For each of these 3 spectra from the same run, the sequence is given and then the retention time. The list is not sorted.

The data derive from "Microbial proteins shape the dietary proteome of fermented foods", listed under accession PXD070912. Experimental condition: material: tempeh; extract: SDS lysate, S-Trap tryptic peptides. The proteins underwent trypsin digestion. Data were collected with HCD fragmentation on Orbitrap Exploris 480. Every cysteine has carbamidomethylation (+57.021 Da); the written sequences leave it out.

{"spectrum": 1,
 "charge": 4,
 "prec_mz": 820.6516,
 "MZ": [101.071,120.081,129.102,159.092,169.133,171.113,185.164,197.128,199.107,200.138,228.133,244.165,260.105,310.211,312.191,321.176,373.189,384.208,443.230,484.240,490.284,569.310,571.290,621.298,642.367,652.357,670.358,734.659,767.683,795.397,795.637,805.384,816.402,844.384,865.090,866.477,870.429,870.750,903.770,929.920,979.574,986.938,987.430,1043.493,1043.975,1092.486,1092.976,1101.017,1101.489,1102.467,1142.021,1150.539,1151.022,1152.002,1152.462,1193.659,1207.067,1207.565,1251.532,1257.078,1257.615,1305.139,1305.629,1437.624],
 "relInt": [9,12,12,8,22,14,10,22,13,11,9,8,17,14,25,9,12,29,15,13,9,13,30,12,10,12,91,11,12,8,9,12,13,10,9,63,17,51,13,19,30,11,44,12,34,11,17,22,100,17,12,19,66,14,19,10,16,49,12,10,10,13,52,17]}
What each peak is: 101.071 (imm. Q), 129.102 (y(1)-H2O), 159.092 (imm. W), 169.133 (VP-CO internal), 171.113 (a(2)), 197.128 (VP internal), 199.107 (b(2)), 200.138 (QV-CO internal), 228.133 (QV internal), 260.105 (MQ internal), 310.211 (PVL internal), 312.191 (b(3)), 321.176 (y(3)), 373.189 (LMQ internal), 443.230 (b(4)), 484.240 (y(4)), 569.310 (PLMQV internal), 571.290 (b(5)), 621.298 (y(5)), 642.367 (a(6)), 652.357 (b(6)-H2O), 670.358 (b(6)), 734.659 (y(18)(3+)), 767.683 (y(19)(3+)), 805.384 (y(20)(3+)), 816.402 (precursor-NH3(4+)), 844.384 (y(13)(2+)), 866.477 (b(8)), 870.750 (y(22)(3+)), 903.770 (y(23)(3+)), 929.920 (y(15)(2+)), 979.574 (b(9)), 987.430 (y(16)(2+)), 1043.975 (y(17)(2+)), 1092.486 (y(18)-H2O(2+)), 1092.976 (y(18)-NH3(2+)), 1101.489 (y(18)(2+)), 1142.021 (y(19)-H2O(2+)), 1151.022 (y(19)(2+)), 1152.462 (y(9)), 1193.659 (b(11)), 1207.565 (y(20)(2+)), 1251.532 (y(10)), 1257.078 (y(21)(2+)), 1257.615 (b(22)-NH3(2+)), 1305.629 (y(22)(2+)), 1437.624 (y(11))
Candidate sequences: {"TPLMQVPVLVDLN(deam)GNHLWVNCEQHYSSK": "95%"}
Recorded at 97.1 min

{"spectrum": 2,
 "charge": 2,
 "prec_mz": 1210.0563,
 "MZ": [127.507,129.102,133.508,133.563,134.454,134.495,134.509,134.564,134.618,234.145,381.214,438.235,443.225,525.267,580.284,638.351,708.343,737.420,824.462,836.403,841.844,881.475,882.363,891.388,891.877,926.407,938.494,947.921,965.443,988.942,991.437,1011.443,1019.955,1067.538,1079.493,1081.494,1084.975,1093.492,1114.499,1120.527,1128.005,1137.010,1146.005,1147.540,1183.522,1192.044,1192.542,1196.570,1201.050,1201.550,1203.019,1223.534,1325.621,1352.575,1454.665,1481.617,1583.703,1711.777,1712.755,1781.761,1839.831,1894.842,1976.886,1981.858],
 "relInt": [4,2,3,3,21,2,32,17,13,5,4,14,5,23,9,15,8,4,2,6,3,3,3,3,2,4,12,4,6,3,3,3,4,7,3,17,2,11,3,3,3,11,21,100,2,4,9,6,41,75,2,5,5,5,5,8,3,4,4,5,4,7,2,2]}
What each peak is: 129.102 (y(1)-H2O), 234.145 (y(2)), 381.214 (y(3)), 438.235 (y(4)), 443.225 (b(4)), 525.267 (y(5)), 580.284 (b(5)), 638.351 (y(6)), 708.343 (b(6)), 737.420 (y(7)), 824.462 (y(8)), 836.403 (b(7)), 841.844 (b(15)(2+)), 881.475 (y(9)), 891.388 (b(16)(2+)), 938.494 (y(10)), 947.921 (b(17)(2+)), 965.443 (b(8)), 988.942 (y(18)(2+)), 991.437 (b(18)(2+)), 1011.443 (b(19)-NH3(2+)), 1019.955 (b(19)(2+)), 1067.538 (y(11)), 1081.494 (y(20)(2+)), 1084.975 (b(20)-NH3(2+)), 1093.492 (b(20)(2+)), 1128.005 (b(21)-H2O(2+)), 1137.010 (b(21)(2+)), 1146.005 (y(21)(2+)), 1196.570 (y(12)), 1201.050 (precursor-H2O(2+)), 1201.550 (precursor-NH3(2+)), 1223.534 (b(10)), 1325.621 (y(13)), 1352.575 (b(11)), 1454.665 (y(14)), 1481.617 (b(12)), 1583.703 (y(15)), 1711.777 (y(16)), 1781.761 (b(16)), 1839.831 (y(17)), 1894.842 (b(17)), 1976.886 (y(18)), 1981.858 (b(18))
Candidate sequences: {"KQ(deam)GQHQQEEEEEGGSVLSGFSK": "90%", "KQGQ(deam)HQQEEEEEGGSVLSGFSK": "5%"}
Localization is not certain.
Recorded at 49.3 min

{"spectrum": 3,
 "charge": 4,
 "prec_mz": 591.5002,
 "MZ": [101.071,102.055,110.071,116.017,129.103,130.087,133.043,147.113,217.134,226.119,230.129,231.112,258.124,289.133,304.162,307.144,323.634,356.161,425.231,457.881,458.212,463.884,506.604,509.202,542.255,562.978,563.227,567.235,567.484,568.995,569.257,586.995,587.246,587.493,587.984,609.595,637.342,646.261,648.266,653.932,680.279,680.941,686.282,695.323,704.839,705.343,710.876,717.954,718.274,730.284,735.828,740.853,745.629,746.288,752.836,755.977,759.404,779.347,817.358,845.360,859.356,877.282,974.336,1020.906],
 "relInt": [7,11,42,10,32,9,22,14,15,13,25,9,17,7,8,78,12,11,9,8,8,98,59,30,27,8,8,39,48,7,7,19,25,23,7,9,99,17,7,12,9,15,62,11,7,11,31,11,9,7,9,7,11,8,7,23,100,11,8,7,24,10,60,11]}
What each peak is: 101.071 (imm. Q), 102.055 (imm. E), 110.071 (imm. H), 129.103 (y(1)-H2O), 130.087 (y(1)-NH3), 133.043 (imm. C(cam)), 147.113 (y(1)), 226.119 (PQ internal), 289.133 (y(2)-H2O), 307.144 (y(2)), 323.634 (y(5)(2+)), 463.884 (y(11)(3+)), 509.202 (y(4)), 567.235 (y(18)(4+)), 567.484 (y(18)(4+) 13C), 586.995 (precursor-H2O(4+)), 587.246 (precursor-NH3(4+)), 587.493 (precursor-NH3(4+) 13C), 646.261 (y(5)), 680.941 (y(16)(3+)), 686.282 (b(17)(3+)), 695.323 (y(11)(2+)), 735.828 (b(12)(2+)), 752.836 (y(12)(2+)), 755.977 (y(18)(3+)), 779.347 (b(13)(2+)), 817.358 (y(13)(2+)), 859.356 (b(14)(2+)), 974.336 (b(8)), 1020.906 (y(16)(2+))
Candidate sequences: {"PPQCSCEDIRLNSCHSDCK": "98%"}
Recorded at 43.4 min